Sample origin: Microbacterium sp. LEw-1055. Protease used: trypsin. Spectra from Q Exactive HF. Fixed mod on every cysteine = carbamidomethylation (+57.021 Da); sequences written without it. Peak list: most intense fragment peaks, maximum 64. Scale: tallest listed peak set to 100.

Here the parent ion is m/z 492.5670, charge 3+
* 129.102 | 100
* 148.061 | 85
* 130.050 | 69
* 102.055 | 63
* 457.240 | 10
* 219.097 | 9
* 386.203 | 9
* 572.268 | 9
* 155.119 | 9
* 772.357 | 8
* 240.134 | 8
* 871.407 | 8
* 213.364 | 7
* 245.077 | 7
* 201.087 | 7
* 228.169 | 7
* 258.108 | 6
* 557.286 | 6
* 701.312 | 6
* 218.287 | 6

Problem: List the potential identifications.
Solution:
1) KADAADEAVKEEAE (99%)

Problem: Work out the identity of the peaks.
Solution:
  148.061 y1
  130.050 y1-H2O
  102.055 immonium E
  457.240 b5
  219.097 y2
  386.203 b4
  572.268 b6
  772.357 b8
  871.407 b9
  245.077 internal DE
  201.087 y2-H2O
  228.169 internal VK
  258.108 internal ADA
  701.312 b7

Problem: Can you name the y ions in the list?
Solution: y1 and y2.

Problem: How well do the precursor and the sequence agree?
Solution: The m/z should be 492.5669 in theory, so the error is +0.3 ppm.

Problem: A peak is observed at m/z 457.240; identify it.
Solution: The ion observed at m/z 457.240 is b5. It represents the first 5 residues (KADAA), charge 1+.

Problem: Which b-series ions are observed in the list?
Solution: b4, b5, b6, b7, b8 and b9.